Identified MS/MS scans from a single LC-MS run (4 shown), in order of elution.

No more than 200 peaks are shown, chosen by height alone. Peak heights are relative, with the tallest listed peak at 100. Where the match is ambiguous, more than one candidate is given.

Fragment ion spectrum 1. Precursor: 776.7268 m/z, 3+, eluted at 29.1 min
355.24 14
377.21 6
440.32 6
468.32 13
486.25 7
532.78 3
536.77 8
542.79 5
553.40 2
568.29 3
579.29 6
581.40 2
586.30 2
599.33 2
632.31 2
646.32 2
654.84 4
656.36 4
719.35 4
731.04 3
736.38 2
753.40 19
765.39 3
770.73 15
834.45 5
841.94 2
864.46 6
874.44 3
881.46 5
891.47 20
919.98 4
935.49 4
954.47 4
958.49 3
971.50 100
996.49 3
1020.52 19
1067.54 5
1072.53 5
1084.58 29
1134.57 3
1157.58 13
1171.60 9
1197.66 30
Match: HGTGHGVGAALNVHEGPQSISFR, good, 90%
Mods: none
Intensity explained: 33%
Interpreted peaks: 536.77 -> b12 2+, 579.29 -> y10 2+, 586.30 -> b13 2+, 646.32 -> b7, 654.84 -> b14 2+, 719.35 -> b15 2+, 731.04 -> y22 3+, 770.73 -> precursor-H2O 3+, 834.45 -> y7, 841.94 -> y16 2+, 874.44 -> y8-NH3, 891.47 -> y8, 919.98 -> y18 2+, 958.49 -> b11, 1020.52 -> y9, 1067.54 -> y21 2+, 1072.53 -> b12, 1157.58 -> y10, 1171.60 -> b13
Apparently also in the isolation window: LGAIIIPNKEEAQR (2+), giving 468.32 -> b5, 581.40 -> b6, 971.50 -> y8, 1084.58 -> y9, 1197.66 -> y10

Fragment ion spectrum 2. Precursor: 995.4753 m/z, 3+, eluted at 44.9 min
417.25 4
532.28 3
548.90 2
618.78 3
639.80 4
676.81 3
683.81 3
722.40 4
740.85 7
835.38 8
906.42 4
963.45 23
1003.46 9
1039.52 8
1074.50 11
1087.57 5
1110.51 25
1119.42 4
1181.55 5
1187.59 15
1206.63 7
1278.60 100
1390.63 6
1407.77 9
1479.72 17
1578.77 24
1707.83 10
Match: ITM[Oxidation]EDFLHAIYEVQPAFGASTDDLER, good, 90%
Mods: oxidation on M3
Intensity explained: 78%
Interpreted peaks: 417.25 -> y3, 532.28 -> y4, 639.80 -> y12 2+, 835.38 -> y7, 906.42 -> y8, 963.45 -> y9, 1003.46 -> b8, 1074.50 -> b9, 1110.51 -> y10, 1181.55 -> y11, 1187.59 -> b10, 1278.60 -> y12, 1479.72 -> b12, 1578.77 -> b13

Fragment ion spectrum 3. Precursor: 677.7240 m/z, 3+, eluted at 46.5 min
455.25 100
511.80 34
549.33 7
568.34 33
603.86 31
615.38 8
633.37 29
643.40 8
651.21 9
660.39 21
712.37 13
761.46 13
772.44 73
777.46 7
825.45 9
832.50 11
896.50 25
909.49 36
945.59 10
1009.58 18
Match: RPYLIEHLLALYAAM[Oxidation]LK, good, 90%
Mods: oxidation on M15
Intensity explained: 87%
Interpreted peaks: 455.25 -> b7 2+, 511.80 -> b8 2+, 568.34 -> b9 2+, 603.86 -> b10 2+, 643.40 -> b5, 660.39 -> b11 2+, 712.37 -> y6, 761.46 -> y7-CH4SO, 772.44 -> b6, 777.46 -> b13 2+, 825.45 -> y7, 832.50 -> y8-CH4SO, 896.50 -> y8, 909.49 -> b7, 1009.58 -> y9

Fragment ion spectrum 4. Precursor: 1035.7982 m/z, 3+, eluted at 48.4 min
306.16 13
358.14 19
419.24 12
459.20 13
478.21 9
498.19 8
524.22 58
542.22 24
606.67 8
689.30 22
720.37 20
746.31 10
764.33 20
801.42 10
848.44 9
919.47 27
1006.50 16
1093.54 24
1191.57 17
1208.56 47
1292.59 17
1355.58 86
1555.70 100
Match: [Gln->pyro-Glu]-QM[Oxidation]VTTFGMSDIGPWSLM[Oxidation]DSSAQSDVIMR, good, 90%
Mods: cyclisation to pyroglutamate on the N-terminus, oxidation on M2 and oxidation on M17
Intensity explained: 73%
Interpreted peaks: 306.16 -> y2, 419.24 -> y3, 542.22 -> b5-H2O, 689.30 -> b6-H2O, 720.37 -> y6, 746.31 -> b7-H2O, 764.33 -> b7, 848.44 -> y7, 919.47 -> y8, 1006.50 -> y9, 1093.54 -> y10, 1208.56 -> y11, 1355.58 -> y12, 1555.70 -> y14

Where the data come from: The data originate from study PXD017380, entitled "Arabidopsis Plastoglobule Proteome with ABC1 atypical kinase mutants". The sample was taken from Arabidopsis thaliana. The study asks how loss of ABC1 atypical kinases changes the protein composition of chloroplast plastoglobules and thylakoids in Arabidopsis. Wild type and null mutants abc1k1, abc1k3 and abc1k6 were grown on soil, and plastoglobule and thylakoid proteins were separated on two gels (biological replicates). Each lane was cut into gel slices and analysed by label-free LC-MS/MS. Experimental condition: strain: Col-0; time: 2.5 weeks growth; medium: soil, 16 hour photoperiod. Proteolysis was carried out with trypsin. What were the spectra measured on? Q Exactive.